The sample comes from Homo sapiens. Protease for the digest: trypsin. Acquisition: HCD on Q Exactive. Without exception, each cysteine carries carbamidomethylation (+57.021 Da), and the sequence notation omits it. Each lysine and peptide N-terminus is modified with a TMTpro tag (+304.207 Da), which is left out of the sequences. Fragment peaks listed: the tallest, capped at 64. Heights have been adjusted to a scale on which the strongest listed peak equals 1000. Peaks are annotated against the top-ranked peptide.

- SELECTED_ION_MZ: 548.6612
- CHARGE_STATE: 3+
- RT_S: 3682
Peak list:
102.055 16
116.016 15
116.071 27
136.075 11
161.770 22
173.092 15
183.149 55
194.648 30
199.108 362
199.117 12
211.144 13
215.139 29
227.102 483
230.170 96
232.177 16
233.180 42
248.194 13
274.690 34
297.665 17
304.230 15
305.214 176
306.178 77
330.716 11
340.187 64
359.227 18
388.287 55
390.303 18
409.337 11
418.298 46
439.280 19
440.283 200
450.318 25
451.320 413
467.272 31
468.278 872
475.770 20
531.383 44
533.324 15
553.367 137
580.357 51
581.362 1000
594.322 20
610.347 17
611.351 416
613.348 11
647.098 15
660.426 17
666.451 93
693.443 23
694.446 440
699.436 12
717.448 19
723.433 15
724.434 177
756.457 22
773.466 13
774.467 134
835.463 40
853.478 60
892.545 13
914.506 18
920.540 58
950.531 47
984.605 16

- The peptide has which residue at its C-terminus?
  Lysine, symbol K.

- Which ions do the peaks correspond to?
  y1: 451.320
y2: 611.351
y2(2+): 306.178
y3: 724.434
y4: 853.478
y5: 950.531
y5(2+): 475.770
b1: 468.278
b2: 581.362
b3: 694.446
b5: 920.540
y2-17: 594.322
y2-17(2+): 297.665
y4-18: 835.463
a1: 440.283
a2: 553.367
a3: 666.451
a5: 892.545
internal-IP-28: 183.149
internal-PE-28: 199.108
internal-IP: 211.144
internal-PE: 227.102
internal-IPE: 340.187
immonium E: 102.055
immonium Y: 136.075
whole tag: 305.214

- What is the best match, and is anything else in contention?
  YLIPELCK
Conf.: 99%

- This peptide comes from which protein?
  Methylthioribulose-1-phosphate dehydratase (APIP, Q96GX9), residues 26 to 33.

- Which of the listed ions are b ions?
  b1, b2, b3 and b5.